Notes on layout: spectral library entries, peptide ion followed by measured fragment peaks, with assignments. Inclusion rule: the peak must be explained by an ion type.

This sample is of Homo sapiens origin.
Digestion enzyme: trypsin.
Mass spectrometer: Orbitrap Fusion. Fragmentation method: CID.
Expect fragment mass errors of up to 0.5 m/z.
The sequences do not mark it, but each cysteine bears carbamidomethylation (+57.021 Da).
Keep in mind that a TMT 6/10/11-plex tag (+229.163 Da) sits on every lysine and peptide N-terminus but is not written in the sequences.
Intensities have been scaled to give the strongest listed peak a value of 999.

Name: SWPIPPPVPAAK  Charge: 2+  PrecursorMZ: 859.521
317.10|88 <b1>
455.02|71 <y7^2+>
485.31|120 <b2-H2O>
503.21|301 <b2>
615.48|242 <y4>
685.45|109 <a4>
713.39|999 <b4>
810.50|73 <b5>
811.47|75 <y6>
907.60|71 <b6>
908.48|160 <y7>
909.53|116 <y7 isotope>
1005.67|998 <y8>
1215.72|176 <y10>
Reliability: confident, 99%